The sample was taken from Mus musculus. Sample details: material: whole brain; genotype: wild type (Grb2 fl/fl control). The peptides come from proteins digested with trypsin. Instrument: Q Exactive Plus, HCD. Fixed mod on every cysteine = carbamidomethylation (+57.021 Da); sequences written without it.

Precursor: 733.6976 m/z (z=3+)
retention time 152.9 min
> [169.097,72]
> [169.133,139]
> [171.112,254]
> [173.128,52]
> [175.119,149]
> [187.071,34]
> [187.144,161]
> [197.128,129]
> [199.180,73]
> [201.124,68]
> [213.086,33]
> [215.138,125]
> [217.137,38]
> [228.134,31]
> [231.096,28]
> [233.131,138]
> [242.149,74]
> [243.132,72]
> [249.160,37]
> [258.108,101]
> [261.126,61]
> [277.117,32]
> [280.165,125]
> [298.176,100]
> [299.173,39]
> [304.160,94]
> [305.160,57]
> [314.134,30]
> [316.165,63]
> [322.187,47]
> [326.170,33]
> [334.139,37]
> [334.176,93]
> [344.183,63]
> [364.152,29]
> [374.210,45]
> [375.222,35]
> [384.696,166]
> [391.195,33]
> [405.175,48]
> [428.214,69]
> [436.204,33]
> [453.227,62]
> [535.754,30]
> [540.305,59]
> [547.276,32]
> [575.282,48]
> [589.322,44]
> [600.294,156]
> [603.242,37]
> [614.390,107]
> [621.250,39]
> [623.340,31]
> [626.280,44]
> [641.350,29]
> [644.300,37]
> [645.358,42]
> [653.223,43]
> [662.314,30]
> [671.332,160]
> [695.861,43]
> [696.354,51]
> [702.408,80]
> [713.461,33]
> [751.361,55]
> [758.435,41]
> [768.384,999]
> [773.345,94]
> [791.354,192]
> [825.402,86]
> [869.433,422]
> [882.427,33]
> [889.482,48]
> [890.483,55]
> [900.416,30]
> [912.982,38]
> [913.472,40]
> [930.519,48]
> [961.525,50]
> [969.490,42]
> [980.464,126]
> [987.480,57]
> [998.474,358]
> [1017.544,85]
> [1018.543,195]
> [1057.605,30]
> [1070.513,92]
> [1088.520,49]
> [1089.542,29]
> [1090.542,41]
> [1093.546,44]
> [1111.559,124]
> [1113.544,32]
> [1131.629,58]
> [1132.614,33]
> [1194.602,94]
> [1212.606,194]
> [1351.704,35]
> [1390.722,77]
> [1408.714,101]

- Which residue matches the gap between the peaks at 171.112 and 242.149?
  The match is alanine (A): gap 71.037, residue mass 71.037.

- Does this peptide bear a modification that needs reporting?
  Nope.

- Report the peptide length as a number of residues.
  It has 20 residues.

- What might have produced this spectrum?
  AVAGEFSEPVTLETPAFMFR
Confidence in the match: 99%

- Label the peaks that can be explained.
  768.384: y6; 869.433: y7; 998.474: y8; 171.112: b2; 1212.606: y10; 791.354: b8; 384.696: y6++; 187.144: internal TL-CO; 671.332: y5; 600.294: y4; 175.119: y1; 169.133: internal PV-CO; 197.128: internal PV; 980.464: y8-H2O; 280.165: internal PVT-H2O; 215.138: internal TL; 1111.559: y9; 1408.714: y12; 258.108: internal AGE; 298.176: internal PVT; 1194.602: y10-H2O; 773.345: b8-H2O; 1070.513: b11-H2O; 1390.722: y12-H2O; 242.149: b3; 169.097: internal PA; 243.132: internal LE; 428.214: b5; 201.124: internal VT; 316.165: internal PAF; 344.183: internal TLE; 453.227: y3; 540.305: internal PVTLE; 987.480: b10; 305.160: y2-NH3; 751.361: y6-NH3; 173.128: internal VT-CO; 696.354: y12-NH3++; 1088.520: b11; 575.282: b6; 405.175: internal AGEF; 322.187: y2; 1093.546: y9-H2O; 695.861: y12-H2O++; 299.173: b4; 644.300: b7-H2O; 334.139: internal GEF; 187.071: internal GE; 213.086: internal ET-H2O; 436.204: y3-NH3; 326.170: internal EPV; 277.117: internal EF; 547.276: y9-H2O++; 228.134: internal VAG; 314.134: internal SEP; 662.314: b7; 364.152: internal EFS; 641.350: internal PVTLET; 231.096: internal ET